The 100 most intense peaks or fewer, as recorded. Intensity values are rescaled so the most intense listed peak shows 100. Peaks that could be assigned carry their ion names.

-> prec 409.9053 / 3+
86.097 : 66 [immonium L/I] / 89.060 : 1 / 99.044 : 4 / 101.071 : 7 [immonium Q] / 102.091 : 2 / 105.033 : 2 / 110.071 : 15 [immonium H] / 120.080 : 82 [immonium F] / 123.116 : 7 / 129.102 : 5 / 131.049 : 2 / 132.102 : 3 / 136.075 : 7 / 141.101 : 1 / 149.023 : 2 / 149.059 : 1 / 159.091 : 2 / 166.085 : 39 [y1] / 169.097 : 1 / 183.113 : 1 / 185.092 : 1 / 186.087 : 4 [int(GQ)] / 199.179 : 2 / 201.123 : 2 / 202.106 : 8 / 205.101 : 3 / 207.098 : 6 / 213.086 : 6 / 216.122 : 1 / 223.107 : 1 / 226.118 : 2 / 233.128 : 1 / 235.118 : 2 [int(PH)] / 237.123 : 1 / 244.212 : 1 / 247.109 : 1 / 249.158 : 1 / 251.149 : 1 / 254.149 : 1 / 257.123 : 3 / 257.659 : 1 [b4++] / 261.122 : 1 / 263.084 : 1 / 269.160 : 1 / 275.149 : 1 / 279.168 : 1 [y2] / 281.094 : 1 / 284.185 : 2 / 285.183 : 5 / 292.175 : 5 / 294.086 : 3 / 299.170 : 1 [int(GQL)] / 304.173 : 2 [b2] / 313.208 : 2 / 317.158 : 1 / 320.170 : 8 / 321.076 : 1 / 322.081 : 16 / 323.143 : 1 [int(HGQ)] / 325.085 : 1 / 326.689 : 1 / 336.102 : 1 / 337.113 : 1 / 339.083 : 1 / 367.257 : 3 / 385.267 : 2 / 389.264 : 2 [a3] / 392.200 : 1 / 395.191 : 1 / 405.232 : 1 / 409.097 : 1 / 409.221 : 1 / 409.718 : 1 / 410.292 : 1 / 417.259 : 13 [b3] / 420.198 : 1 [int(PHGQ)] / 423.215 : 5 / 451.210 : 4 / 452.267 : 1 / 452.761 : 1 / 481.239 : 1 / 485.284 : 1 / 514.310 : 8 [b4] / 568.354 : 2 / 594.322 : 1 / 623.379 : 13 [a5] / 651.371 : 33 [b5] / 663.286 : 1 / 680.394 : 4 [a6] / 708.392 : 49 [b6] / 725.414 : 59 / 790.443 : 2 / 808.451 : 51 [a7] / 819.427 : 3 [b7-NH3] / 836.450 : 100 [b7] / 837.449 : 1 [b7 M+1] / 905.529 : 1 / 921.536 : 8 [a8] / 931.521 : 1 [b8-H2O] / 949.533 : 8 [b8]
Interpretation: RFLPHGQLLF
Chance of being right: 99%
PTMs: none
Formula: C60H90N16O12
Calculated mass: 1226.6924 Da
Cleavages seen: 8 of 9
From protein: AP-5 complex subunit sigma-1 (AP5S1, Q9NUS5)
Protein's organism: Homo sapiens
Residues whose order the peaks leave open: R1-F2

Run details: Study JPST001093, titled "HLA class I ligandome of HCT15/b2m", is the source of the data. Biological source: Homo sapiens. Immunopeptidomics study profiling the HLA class I ligandome (peptides presented by HLA class I) of the colorectal cancer cell line HCT15 carrying beta-2-microglobulin (HCT15/b2m). HLA class I complexes were immunoprecipitated with the W6/32 antibody and the eluted peptides analysed by LC-MS/MS; a single run is deposited. The analysis was done without digesting the sample with a protease. Acquisition was done on Q Exactive.